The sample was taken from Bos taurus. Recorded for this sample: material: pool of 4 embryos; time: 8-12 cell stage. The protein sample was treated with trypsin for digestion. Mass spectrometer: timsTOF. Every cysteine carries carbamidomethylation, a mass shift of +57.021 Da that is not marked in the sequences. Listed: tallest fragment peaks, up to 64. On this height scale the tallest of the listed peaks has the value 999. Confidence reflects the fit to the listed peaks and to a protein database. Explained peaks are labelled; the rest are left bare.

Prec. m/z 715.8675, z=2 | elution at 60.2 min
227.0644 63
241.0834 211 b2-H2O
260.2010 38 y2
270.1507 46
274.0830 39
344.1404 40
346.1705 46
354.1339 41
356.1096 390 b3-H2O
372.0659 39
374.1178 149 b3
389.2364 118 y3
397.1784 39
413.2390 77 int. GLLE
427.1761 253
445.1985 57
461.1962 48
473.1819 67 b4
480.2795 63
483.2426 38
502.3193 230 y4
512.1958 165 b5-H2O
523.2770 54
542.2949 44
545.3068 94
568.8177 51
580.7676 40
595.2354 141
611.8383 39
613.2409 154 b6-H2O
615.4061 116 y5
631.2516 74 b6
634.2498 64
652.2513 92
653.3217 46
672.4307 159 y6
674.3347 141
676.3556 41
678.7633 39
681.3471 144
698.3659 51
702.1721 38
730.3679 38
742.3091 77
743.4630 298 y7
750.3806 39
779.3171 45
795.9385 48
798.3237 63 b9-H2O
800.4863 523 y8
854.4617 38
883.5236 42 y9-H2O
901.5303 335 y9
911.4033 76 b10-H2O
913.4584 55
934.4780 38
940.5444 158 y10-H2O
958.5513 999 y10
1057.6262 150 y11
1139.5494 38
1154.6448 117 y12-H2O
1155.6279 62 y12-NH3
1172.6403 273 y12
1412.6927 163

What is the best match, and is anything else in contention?
EEDVGTGAGLLEIK
P(correct): 0.99

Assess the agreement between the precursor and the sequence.
Expected m/z 715.8723; deviation -6.7 ppm.

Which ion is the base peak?
The m/z 958.5513 peak is y10, meaning the last 10 residues (GTGAGLLEIK), charge 1+.

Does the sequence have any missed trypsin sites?
Missed sites: 0.

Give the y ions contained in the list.
y2, y3, y4, y5, y6, y7, y8, y9, y10, y11 and y12.